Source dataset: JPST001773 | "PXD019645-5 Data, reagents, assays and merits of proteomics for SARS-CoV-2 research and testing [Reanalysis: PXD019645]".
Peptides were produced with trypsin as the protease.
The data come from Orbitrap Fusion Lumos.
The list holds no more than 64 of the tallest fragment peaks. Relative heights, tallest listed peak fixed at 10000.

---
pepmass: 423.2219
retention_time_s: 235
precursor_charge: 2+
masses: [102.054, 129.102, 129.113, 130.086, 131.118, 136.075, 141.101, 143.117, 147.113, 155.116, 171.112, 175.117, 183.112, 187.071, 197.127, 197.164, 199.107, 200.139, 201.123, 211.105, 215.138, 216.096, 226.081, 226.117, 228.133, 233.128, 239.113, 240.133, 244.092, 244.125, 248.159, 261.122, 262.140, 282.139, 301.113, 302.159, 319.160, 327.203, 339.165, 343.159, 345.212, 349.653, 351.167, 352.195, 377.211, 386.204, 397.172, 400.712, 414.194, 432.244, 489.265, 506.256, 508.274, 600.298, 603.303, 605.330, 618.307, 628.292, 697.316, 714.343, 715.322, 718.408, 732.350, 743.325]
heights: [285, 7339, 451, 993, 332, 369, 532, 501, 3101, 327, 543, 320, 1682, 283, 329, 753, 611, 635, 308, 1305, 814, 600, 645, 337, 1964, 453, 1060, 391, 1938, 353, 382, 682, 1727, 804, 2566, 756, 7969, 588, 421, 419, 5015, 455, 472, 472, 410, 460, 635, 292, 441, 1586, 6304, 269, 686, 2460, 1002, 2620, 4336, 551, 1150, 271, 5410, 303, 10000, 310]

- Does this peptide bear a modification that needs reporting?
  Nope.

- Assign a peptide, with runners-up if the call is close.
    INEGIGDK (99%)

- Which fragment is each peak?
  147.113 [y1] | 262.140 [y2] | 319.160 [y3] | 432.244 [y4] | 489.265 [y5] | 618.307 [y6] | 732.350 [y7] | 228.133 [b2] | 414.194 [b4] | 129.102 [y1-H2O] | 130.086 [y1-NH3] | 600.298 [y6-H2O] | 714.343 [y7-H2O] | 715.322 [y7-NH3] | 211.105 [b2-NH3] | 339.165 [b3-H2O] | 397.172 [b4-NH3] | 200.139 [a2] | 386.204 [a4] | 143.117 [int(GI-CO)] | 171.112 [int(GI)] | 187.071 [int(EG)] | 216.096 [int(NE-CO)] | 226.081 [int(NE-H2O)] | 244.092 [int(NE)] | 301.113 [int(NEG)] | 343.159 [int(GIGD)] | 102.054 [Imm-E]